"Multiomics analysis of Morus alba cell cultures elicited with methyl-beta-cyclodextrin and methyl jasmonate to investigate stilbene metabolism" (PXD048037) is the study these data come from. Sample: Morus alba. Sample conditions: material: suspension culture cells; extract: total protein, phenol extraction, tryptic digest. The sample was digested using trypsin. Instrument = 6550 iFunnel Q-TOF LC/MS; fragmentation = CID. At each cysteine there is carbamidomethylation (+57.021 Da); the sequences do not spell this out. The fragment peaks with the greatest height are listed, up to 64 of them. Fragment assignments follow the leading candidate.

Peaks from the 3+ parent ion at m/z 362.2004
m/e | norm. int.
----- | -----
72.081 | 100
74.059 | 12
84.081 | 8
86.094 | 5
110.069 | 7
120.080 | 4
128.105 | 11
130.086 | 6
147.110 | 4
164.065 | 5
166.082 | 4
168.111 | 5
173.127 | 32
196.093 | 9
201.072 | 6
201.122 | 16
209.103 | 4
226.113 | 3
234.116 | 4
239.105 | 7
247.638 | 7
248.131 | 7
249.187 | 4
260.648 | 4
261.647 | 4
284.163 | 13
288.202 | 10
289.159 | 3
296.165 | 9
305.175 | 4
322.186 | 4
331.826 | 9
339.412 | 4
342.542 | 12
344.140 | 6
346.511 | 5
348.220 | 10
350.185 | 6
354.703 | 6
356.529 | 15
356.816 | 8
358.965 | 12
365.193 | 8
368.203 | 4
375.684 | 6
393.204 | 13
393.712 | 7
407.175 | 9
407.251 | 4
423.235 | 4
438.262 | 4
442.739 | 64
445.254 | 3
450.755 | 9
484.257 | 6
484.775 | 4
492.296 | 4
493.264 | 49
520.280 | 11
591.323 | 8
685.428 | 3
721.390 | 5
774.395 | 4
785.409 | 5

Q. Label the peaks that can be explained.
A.
- y2, 322.186
- y3, 423.235
- y4, 520.280
- y4++, 260.648
- y5, 591.323
- y5++, 296.165
- y7, 785.409
- y7++, 393.204
- y8++, 442.739
- y9++, 493.264
- b2, 201.122
- b5++, 247.638
- y9-H2O++, 484.257
- a2, 173.127
- prec-NH3+++, 356.529
- int HA, 209.103
- int VGHA, 365.193
- immonium V, 72.081
- immonium T, 74.059
- immonium H, 110.069
- immonium F, 120.080

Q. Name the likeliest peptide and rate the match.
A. VTVGHAPTFR (confidence 99%)

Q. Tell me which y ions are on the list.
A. y2, y3, y4, y5, y7, y8 and y9.

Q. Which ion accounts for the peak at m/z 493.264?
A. Ion: y9++. m/z: 493.264. Corresponds to the last 9 residues (TVGHAPTFR), charge 2+.